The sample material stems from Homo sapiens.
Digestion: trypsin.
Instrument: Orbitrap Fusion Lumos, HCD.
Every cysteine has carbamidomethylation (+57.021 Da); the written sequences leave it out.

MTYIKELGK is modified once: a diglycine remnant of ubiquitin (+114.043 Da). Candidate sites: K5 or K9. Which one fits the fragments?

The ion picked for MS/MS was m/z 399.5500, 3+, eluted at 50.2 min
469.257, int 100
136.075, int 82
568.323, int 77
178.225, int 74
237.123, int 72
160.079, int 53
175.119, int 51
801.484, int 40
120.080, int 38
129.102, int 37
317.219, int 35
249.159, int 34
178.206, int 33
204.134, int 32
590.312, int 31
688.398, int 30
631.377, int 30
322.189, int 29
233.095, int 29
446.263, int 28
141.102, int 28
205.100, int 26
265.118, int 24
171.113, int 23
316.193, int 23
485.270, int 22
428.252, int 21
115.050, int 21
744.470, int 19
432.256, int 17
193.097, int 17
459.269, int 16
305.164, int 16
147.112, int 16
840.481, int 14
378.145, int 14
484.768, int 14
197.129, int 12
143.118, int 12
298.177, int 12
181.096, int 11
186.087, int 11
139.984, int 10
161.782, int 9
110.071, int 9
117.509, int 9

K5 is the modified position, so the peptide reads MTYIK(+114.04)ELGK. y2 at 204.134, y3 at 317.219 and y4 at 446.263 will fit K5 but will not fit K9.

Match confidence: near certain
Peak labels: 136.08 (Imm-Y); 801.48 (y6); 129.10 (y1-H2O); 317.22 (y3); 204.13 (y2); 688.40 (y5); 322.19 (y7^3+); 233.10 (b2); 446.26 (y4); 205.10 (a2); 485.27 (internal IK(+114.04)E); 428.25 (y4-H2O); 147.11 (y1); 378.15 (b3-H2O)